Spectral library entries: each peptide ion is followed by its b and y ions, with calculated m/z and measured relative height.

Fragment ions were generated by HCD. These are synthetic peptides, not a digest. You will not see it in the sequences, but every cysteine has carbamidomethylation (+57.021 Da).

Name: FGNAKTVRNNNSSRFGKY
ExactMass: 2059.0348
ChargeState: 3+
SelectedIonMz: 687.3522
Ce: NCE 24
productMz: [182.081, 205.097, 319.140, 390.177, 437.748, 479.741, 494.770, 518.272, 551.791, 608.813, 619.320, 652.329, 671.834, 721.368, 757.399, 771.892, 835.940, 844.431, 871.458, 928.480, 939.988, 956.990]
RelativeIntensity: [0.09, 0.09, 0.37, 0.30, 0.08, 0.03, 0.05, 0.10, 0.07, 0.09, 0.95, 0.04, 0.17, 0.21, 0.05, 1.00, 0.76, 0.08, 0.38, 0.21, 0.12, 0.10]
annotation: ["y1", "b2", "b3", "b4", "b8^2", "y8^2", "b9^2", "b5", "b10^2", "b11^2", "b6", "b12^2", "y11^2", "y12^2", "y6", "y13^2", "y14^2", "y7", "y15^2", "y16^2", "b17^2", "y17^2"]

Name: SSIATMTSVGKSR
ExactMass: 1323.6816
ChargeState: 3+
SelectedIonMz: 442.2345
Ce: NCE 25
productMz: [175.071, 175.119, 224.137, 262.151, 273.672, 288.155, 317.188, 359.193, 367.711, 390.246, 433.232, 447.267, 483.755, 519.274, 546.336, 575.816, 619.332, 633.368, 734.416, 865.456, 966.504, 1037.541]
RelativeIntensity: [0.12, 0.03, 0.01, 0.02, 0.01, 0.05, 0.02, 0.02, 0.07, 0.01, 0.14, 0.11, 0.44, 1.00, 0.05, 0.37, 0.07, 0.10, 0.16, 0.06, 0.03, 0.01]
annotation: ["b2", "y1", "y4^2", "y2", "y5^2", "b3", "y6^2", "b4", "y7^2", "y3", "y8^2", "y4", "y9^2", "y10^2", "y5", "y11^2", "y12^2", "y6", "y7", "y8", "y9", "y10"]

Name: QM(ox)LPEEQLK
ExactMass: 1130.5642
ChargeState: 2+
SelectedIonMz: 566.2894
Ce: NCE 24
productMz: [147.113, 260.197, 276.101, 372.200, 388.255, 389.185, 428.742, 502.260, 517.298, 615.281, 646.341, 743.393, 856.477, 872.382, 985.466, 1003.513]
RelativeIntensity: [0.06, 0.04, 0.13, 0.26, 0.03, 0.09, 0.10, 0.01, 0.06, 0.01, 0.05, 1.00, 0.26, 0.02, 0.01, 0.02]
annotation: ["y1", "y2", "b2", "y6^2", "y3", "b3", "y7^2", "y8^2", "y4", "b5", "y5", "y6", "y7", "b7", "b8", "y8"]

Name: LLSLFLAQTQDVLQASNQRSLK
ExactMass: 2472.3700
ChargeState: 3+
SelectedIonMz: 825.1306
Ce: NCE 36
productMz: [147.113, 227.175, 314.207, 745.432, 794.426, 832.464, 893.974, 903.501, 950.516, 1024.050, 1031.559, 1144.643, 1243.712, 1358.739, 1486.797, 1587.845]
RelativeIntensity: [0.41, 0.96, 0.55, 0.13, 0.19, 0.47, 0.45, 1.00, 0.35, 0.29, 0.67, 0.70, 0.34, 0.51, 0.15, 0.17]
annotation: ["y1", "b2", "b3", "y6", "y14^2", "y7", "y16^2", "y8", "y17^2", "y18^2", "y9", "y10", "y11", "y12", "y13", "y14"]

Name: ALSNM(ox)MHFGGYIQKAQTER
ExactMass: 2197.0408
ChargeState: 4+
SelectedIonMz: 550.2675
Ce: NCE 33
productMz: [175.119, 185.128, 272.160, 366.704, 405.209, 533.268, 604.305, 604.956, 625.828, 671.980, 699.362, 732.400, 767.892, 833.397, 833.412, 860.458]
RelativeIntensity: [0.46, 0.38, 0.06, 0.21, 0.08, 0.44, 1.00, 0.14, 0.25, 0.33, 0.42, 0.72, 0.29, 0.16, 0.16, 0.39]
annotation: ["y1", "b2", "b3", "y6^2", "y3", "y4", "y5", "y15^3", "y11^2", "y17^3", "y12^2", "y6", "y13^2", "b15^2", "y14^2", "y7"]

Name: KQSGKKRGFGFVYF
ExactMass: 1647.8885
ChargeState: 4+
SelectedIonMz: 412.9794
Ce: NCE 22
productMz: [166.086, 257.161, 329.150, 407.900, 435.908, 440.923, 495.277, 509.301, 529.309, 537.812, 611.346, 653.359, 660.880]
RelativeIntensity: [0.74, 0.01, 0.09, 0.11, 0.03, 0.72, 0.47, 0.01, 0.01, 0.01, 0.30, 0.01, 1.00]
annotation: ["y1", "b2", "y2", "b11^3", "y11^3", "b12^3", "b13^3", "b9^2", "b5", "b10^2", "b11^2", "y11^2", "b12^2"]

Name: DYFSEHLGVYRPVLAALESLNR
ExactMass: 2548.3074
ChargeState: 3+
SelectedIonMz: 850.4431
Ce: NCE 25
productMz: [279.098, 426.166, 684.323, 751.428, 800.962, 829.473, 838.925, 886.015, 892.384, 909.962, 954.544, 966.504, 1019.066, 1062.582, 1136.116]
RelativeIntensity: [0.20, 0.14, 0.17, 0.36, 0.16, 1.00, 0.11, 0.38, 0.31, 0.13, 0.38, 0.11, 0.23, 0.39, 0.14]
annotation: ["b2", "b3", "b11^2", "y13^2", "y14^2", "y15^2", "b14^2", "y16^2", "b7", "b16^2", "y17^2", "b17^2", "y18^2", "y19^2", "y20^2"]

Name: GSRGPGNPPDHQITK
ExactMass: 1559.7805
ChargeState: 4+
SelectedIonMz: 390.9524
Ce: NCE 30
productMz: [147.113, 151.085, 179.595, 228.122, 248.160, 256.632, 301.162, 312.503, 313.685, 358.183, 361.245, 371.198, 419.725, 468.251, 489.303, 512.258, 741.389, 838.442, 935.495]
RelativeIntensity: [0.24, 0.02, 0.03, 0.04, 0.30, 0.03, 0.16, 0.27, 0.07, 0.52, 0.07, 0.03, 0.90, 1.00, 0.11, 0.83, 0.15, 0.40, 0.03]
annotation: ["y1", "b3^2", "b4^2", "b5^2", "y2", "b6^2", "b3", "y8^3", "y5^2", "b4", "y3", "y6^2", "y7^2", "y8^2", "y4", "b6", "y6", "y7", "y8"]

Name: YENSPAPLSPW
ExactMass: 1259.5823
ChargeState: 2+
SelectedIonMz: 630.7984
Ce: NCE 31
productMz: [205.097, 293.113, 302.150, 389.182, 407.156, 494.188, 591.241, 599.319, 662.278, 759.331, 767.409, 872.415, 959.447, 968.484]
RelativeIntensity: [0.11, 0.07, 1.00, 0.19, 0.03, 0.05, 0.02, 0.08, 0.06, 0.01, 0.06, 0.03, 0.03, 0.01]
annotation: ["y1", "b2", "y2", "y3", "b3", "b4", "b5", "y5", "b6", "b7", "y7", "b8", "b9", "y9"]

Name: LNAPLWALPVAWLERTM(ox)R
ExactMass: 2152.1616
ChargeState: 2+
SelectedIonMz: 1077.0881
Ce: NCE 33
productMz: [175.119, 228.134, 299.171, 396.224, 509.308, 637.837, 695.388, 766.425, 879.480, 879.509, 928.006, 1274.667]
RelativeIntensity: [0.96, 1.00, 0.78, 0.21, 0.16, 0.20, 0.49, 0.92, 0.16, 0.16, 0.15, 0.22]
annotation: ["y1", "b2", "b3", "b4", "b5", "y10^2", "b6", "b7", "y14^2", "b8", "y15^2", "y10"]